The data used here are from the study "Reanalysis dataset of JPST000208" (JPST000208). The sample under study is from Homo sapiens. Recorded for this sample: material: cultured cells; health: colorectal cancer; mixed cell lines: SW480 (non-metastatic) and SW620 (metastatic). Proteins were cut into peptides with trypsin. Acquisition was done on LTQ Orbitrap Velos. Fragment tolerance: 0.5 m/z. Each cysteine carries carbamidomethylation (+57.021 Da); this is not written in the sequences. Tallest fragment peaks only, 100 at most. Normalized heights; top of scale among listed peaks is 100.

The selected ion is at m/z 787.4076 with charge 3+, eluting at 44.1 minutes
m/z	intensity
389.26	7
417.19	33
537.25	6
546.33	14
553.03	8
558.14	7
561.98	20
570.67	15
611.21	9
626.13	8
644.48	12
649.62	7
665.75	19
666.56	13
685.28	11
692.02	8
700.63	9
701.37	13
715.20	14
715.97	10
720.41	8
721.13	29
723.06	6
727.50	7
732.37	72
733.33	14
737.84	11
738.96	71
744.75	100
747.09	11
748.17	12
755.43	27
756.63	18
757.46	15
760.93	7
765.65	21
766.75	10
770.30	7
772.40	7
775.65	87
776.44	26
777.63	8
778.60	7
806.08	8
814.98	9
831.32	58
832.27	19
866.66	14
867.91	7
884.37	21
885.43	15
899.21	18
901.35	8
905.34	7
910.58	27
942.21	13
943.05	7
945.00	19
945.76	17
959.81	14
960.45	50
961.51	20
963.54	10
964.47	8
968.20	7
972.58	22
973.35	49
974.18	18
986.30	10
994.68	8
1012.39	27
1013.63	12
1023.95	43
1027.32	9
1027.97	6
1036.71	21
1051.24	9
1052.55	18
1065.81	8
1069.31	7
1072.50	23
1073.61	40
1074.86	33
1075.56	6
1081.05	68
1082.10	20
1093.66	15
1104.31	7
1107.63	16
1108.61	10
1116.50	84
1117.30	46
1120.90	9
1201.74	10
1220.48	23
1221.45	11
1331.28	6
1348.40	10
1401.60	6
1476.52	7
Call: KAGGTGPGEEKQFLEVWEKNR (confident, 99%)
Chemical formula: C104H162N30O33; Calculated monoisotopic mass: 2359.1921 Da; Explained intensity: 56%; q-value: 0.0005; From protein: Acylamino-acid-releasing enzyme (APEH, P13798); Protein's organism: Homo sapiens; Order taken from the database: P7-G8
Annotation: y3 (417.19), y8++ (537.25), y4 (546.33), b12-H2O++ (561.98), b12++ (570.67), b8 (626.13), b13++ (644.48), y5 (732.37), y5 isotope (733.33), y11++ (738.96), y20+++ (744.75), b9 (755.43), b15++ (765.65), b16-H2O++ (806.08), b16++ (814.98), y6 (831.32), y6 isotope (832.27), y13++ (867.91), b10 (884.37), b10 isotope (885.43), y15++ (945.00), y7 (960.45), y7 isotope (961.51), b18-H2O++ (963.54), b18++ (972.58), y16++ (973.35), b11 (1012.39), y17++ (1023.95), b19++ (1036.71), y18++ (1052.55), y8 (1073.61), y19++ (1081.05), b20++ (1093.66), y20++ (1116.50), y9 (1220.48), y9 isotope (1221.45)